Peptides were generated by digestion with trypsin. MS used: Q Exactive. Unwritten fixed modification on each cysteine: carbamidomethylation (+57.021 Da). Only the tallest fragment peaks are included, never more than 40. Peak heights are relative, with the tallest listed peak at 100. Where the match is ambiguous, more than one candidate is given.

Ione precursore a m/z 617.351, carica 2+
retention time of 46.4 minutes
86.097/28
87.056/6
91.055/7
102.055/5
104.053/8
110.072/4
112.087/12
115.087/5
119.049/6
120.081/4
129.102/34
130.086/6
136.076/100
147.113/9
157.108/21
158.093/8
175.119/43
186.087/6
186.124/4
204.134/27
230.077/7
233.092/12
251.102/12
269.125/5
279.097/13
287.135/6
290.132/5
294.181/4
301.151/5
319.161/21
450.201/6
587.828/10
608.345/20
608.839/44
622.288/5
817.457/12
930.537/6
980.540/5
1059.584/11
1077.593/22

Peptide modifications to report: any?
No, none to report.

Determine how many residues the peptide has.
10 residues long.

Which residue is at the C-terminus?
Arginine (R)

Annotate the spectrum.
86.097: imm(L/I), 102.055: imm(E), 112.087: imm(R-NH3), 136.076: imm(Y), 157.108: y1-H2O, 158.093: y1-NH3, 175.119: y1, 287.135: y2-NH3, 608.345: p-H2O(2+), 608.839: p-NH3(2+), 817.457: b7, 930.537: b8, 980.540: y8, 1059.584: b9, 1077.593: y9

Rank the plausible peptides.
RPYTVSLIER [confident, 99%]